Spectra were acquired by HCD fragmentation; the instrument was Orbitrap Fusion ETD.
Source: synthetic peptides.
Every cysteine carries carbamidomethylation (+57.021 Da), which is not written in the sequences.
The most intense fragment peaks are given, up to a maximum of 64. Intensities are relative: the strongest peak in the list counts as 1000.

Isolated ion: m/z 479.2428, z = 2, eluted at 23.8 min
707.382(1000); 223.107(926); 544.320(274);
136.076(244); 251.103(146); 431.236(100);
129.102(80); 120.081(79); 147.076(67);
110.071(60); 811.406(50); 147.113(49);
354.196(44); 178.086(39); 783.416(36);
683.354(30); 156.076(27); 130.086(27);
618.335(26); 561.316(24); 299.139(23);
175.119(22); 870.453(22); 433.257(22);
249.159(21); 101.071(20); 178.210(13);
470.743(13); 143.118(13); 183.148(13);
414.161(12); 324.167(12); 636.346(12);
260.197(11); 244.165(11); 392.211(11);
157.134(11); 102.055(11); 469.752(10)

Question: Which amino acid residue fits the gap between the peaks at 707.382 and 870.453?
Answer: Subtraction gives 163.071, which matches the residue mass of tyrosine (Y) (163.063).

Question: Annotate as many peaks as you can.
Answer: 147.076 y2 +GA; 431.236 y5 +RGA; 544.320 y6 +L; 707.382 y7 +Y; 354.196 y7++; 870.453 y8 +Y; 251.103 b2 +SY; 683.354 b5 +YLR; 811.406 b7 +GA; 223.107 a2; 783.416 a7; 433.257 int YLR; 136.076 Y immonium

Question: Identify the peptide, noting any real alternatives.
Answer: SYYLRGAGA
Match probability: 0.99

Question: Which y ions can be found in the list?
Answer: y2, y5, y6, y7 and y8.

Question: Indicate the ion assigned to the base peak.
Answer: The identity of the m/z 707.382 peak is y7: the last 7 residues (YLRGAGA), charge 1+.